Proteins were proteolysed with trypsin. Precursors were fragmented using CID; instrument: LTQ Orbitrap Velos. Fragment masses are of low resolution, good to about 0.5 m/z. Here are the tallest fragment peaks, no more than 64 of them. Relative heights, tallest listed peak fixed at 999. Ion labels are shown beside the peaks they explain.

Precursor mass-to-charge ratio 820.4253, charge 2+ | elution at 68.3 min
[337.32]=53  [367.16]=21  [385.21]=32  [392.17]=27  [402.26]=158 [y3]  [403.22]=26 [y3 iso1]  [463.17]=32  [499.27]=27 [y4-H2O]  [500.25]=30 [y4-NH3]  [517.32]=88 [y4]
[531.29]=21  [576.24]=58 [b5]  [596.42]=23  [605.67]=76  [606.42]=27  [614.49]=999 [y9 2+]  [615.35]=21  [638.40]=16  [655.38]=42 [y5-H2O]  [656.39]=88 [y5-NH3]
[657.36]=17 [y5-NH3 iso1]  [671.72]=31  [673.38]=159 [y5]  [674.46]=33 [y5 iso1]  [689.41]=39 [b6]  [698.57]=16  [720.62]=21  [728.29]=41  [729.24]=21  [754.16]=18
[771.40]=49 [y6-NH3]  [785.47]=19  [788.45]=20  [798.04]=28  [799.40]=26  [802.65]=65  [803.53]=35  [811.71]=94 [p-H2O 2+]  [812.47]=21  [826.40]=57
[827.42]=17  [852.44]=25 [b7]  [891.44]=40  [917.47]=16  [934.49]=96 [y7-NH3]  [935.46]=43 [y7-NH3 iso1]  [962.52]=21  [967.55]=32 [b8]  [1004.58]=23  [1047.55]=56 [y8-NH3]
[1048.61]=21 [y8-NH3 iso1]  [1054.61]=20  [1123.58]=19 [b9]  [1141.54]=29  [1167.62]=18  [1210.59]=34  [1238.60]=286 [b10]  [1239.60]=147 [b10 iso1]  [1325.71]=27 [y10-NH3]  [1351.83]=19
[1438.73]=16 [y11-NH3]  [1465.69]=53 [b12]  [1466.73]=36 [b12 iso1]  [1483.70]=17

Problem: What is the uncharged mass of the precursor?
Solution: 1638.836 Da [(m/z − 1.00728) × 2].

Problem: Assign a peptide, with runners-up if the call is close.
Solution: ALLDYLYDRDINR, probability 99%

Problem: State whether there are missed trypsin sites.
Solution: 1 missed, following R9.